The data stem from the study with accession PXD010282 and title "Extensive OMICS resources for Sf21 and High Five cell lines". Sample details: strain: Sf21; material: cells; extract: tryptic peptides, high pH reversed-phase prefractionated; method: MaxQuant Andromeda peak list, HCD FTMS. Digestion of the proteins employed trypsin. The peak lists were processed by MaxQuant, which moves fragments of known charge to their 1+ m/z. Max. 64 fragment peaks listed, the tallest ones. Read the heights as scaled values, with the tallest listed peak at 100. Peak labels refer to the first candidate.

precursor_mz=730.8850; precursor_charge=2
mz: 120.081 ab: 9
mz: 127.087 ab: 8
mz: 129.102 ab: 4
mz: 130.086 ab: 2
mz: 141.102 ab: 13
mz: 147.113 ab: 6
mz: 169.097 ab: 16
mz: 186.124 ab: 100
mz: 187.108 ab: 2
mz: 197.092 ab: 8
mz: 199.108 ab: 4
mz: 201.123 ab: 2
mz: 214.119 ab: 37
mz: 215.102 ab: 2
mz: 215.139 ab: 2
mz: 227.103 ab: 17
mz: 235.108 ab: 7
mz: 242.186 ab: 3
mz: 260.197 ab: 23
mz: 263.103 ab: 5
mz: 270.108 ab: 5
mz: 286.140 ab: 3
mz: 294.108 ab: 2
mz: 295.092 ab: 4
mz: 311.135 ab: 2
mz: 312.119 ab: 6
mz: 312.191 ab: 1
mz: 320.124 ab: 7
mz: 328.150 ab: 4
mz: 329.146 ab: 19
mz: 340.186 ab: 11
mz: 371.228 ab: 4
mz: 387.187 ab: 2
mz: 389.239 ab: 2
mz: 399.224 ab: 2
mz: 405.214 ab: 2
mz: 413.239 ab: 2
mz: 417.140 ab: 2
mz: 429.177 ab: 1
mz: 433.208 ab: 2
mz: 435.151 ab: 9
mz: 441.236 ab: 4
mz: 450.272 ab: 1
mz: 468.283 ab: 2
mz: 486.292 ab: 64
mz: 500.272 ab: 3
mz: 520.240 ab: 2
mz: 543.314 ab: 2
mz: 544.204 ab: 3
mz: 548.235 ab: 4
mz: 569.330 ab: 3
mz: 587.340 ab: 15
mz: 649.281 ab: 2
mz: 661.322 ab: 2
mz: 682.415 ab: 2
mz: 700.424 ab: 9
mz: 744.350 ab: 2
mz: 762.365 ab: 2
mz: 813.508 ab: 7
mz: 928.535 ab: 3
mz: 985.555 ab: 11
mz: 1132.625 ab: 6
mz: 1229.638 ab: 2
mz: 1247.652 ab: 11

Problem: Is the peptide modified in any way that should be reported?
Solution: No modifications to list.

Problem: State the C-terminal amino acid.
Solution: It is lysine (K).

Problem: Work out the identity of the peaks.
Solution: 147.113 y1 +K, 260.197 y2 +I, 389.239 y3 +E, 486.292 y4 +P, 587.340 y5 +T, 700.424 y6 +L, 813.508 y7 +I, 928.535 y8 +D, 985.555 y9 +G, 1132.625 y10 +F, 1247.652 y11 +D, 214.119 b2 +NV, 329.146 b3 +D, 129.102 y1-H2O, 130.086 y1-NH3, 242.186 y2-H2O, 371.228 y3-H2O, 468.283 y4-H2O, 569.330 y5-H2O, 682.415 y6-H2O, 1229.638 y11-H2O, 197.092 b2-NH3, 311.135 b3-H2O, 312.119 b3-NH3, 186.124 a2, 187.108 int VD-CO, 199.108 int TP, 215.102 int VD, 215.139 int LT, 227.103 int PE, 235.108 int DF-CO, 263.103 int DF, 286.140 int GDI, 312.191 int LTP, 320.124 int DFG, 328.150 int TPE, 340.186 int PEI, 399.224 int GDIL, 433.208 int FGDI, 435.151 int DFGD, 441.236 int LTPE, 120.081 imm. F

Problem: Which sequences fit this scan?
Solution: NVDFGDILTPEIK - firm

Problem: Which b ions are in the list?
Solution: b2 and b3.